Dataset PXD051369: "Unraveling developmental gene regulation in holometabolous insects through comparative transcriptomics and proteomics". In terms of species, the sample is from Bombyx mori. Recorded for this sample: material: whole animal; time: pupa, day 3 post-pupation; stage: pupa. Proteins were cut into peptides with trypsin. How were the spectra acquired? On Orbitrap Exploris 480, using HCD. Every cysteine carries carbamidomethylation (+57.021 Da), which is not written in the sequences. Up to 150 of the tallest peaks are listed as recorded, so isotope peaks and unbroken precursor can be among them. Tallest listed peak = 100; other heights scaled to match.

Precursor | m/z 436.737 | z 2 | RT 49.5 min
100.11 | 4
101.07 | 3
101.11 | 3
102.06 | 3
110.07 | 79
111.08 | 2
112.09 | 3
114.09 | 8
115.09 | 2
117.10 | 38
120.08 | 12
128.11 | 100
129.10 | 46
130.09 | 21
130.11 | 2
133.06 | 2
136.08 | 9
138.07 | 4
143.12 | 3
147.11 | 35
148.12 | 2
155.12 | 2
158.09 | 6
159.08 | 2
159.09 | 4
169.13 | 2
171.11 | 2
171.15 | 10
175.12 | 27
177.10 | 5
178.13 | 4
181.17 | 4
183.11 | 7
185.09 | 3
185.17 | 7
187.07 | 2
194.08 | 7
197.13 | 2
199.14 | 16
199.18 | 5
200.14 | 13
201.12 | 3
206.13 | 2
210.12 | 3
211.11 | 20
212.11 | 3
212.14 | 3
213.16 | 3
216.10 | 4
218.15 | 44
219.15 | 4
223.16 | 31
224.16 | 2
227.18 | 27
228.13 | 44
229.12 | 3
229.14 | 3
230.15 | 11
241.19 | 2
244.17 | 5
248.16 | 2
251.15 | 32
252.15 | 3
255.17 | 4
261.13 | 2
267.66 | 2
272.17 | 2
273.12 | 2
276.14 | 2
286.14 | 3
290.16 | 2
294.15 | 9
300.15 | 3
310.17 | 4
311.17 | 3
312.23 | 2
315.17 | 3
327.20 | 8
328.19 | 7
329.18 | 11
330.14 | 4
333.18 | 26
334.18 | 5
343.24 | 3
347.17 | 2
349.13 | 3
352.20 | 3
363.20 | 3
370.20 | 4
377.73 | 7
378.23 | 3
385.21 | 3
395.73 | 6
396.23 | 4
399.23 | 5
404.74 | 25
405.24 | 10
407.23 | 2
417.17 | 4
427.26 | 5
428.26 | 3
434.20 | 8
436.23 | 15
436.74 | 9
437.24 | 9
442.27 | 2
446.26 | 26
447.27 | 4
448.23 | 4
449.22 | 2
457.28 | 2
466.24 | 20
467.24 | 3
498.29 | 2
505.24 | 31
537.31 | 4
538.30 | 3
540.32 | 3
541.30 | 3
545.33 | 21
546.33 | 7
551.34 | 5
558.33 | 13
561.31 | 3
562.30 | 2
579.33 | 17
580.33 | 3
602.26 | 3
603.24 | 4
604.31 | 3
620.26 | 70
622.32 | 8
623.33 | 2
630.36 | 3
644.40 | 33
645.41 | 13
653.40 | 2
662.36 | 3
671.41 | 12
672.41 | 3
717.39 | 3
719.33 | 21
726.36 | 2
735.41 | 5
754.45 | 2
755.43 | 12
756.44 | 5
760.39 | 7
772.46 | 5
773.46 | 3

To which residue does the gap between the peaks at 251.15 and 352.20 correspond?
The gap comes to 101.05. The residue that fits is threonine (T), residue mass 101.05.

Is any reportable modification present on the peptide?
Yes. Modification(s): oxidation on M6.

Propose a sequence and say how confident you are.
HLTNLM(+15.99)K
Estimated probability: 99%

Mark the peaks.
* 147.11 = y1
* 294.15 = y2
* 407.23 = y3
* 622.32 = y5
* 735.41 = y6
* 251.15 = b2
* 352.20 = b3
* 466.24 = b4
* 579.33 = b5
* 726.36 = b6
* 129.10 = y1-H2O
* 130.09 = y1-NH3
* 230.15 = y2-CH4SO
* 276.14 = y2-H2O
* 343.24 = y3-CH4SO
* 457.28 = y4-CH4SO
* 558.33 = y5-CH4SO
* 604.31 = y5-H2O
* 671.41 = y6-CH4SO
* 448.23 = b4-H2O
* 561.31 = b5-H2O
* 562.30 = b5-NH3
* 662.36 = b6-CH4SO
* 223.16 = a2
* 404.74 = precursor-CH4SO++
* 436.74 = precursor++
* 311.17 = int(LTN-H2O)
* 329.18 = int(LTN)
* 442.27 = int(LTNL)
* 101.11 = imm K
* 110.07 = imm H
* 111.08 = imm H 13C
* 130.11 = y1-H2O 13C
* 148.12 = y1 13C
* 224.16 = a2 13C
* 252.15 = b2 13C
* 405.24 = precursor-CH4SO++ 13C
* 437.24 = precursor++ 13C
* 467.24 = b4 13C
* 580.33 = b5 13C
* 623.33 = y5 13C
* 672.41 = y6-CH4SO 13C

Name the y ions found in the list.
y1, y2, y3, y5 and y6.

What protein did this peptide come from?
Sex-specific storage-protein 1 (SP1, P09179), residues 391 to 397; number of other genes with the same peptide: 1.